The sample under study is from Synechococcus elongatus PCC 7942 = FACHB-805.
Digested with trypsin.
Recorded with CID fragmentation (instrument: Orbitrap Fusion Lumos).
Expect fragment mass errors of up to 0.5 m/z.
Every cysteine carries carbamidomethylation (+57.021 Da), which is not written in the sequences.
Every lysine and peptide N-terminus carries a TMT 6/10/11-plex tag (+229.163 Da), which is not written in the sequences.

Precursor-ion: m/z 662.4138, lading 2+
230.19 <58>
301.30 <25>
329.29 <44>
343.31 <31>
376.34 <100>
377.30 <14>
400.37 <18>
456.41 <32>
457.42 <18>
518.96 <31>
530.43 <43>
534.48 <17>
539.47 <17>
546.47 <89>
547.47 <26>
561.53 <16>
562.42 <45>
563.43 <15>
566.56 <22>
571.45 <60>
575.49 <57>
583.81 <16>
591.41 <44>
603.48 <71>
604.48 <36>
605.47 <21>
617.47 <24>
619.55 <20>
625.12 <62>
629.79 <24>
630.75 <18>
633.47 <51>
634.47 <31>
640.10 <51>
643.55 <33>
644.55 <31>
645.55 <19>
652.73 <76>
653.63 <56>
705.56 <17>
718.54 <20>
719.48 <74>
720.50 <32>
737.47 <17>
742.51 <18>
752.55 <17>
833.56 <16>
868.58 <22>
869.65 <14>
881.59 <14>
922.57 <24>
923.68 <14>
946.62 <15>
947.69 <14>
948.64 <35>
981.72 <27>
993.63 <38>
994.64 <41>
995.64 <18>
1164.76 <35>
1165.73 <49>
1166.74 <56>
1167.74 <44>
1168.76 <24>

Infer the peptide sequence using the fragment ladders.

Precursor m/z 662.4138, charge 2+, neutral mass 1322.813 Da.

y fragments, read from the C-terminus, starting with one water and one proton (19.018):
y1 376.34: +357.32 = K(+229.16)
y ion 705.56: +329.22 = unidentified residues
y ion 868.58: +163.02 = Y
y ion 981.72: +113.14 = L/I
What is left from the last y ion to MH+: 342.10 = L/I with the terminal +229.16

b series from the N-terminal end, starting value H+ (1.007):
b1 343.31: +342.30 = L/I with the terminal +229.16
b2 456.41: +113.10 = L/I
b3 619.55: +163.14 = Y
b5 833.56: +214.01 = a mass that would fit D + V, or L/I + T
b6 948.64: +115.08 = D
Remainder from the last b ion to MH+ minus water: 357.17 = K(+229.16)

Putting the steps together: LLY{214.01}DK. This is not a full sequence. L = Leu or Ile.

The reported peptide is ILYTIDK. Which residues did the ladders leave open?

The gap of 214.01 is TI, calculated 214.132.
Whole peptide: calculated 1322.822 Da, measured 1322.813.

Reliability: 0.90
Ion assignments: 343.31 = b1, 376.34 = y1, 377.30 = y1 13C, 456.41 = b2, 591.41 = a3, 619.55 = b3, 705.56 = y4, 833.56 = b5, 868.58 = y5, 869.65 = y5 13C, 948.64 = b6, 981.72 = y6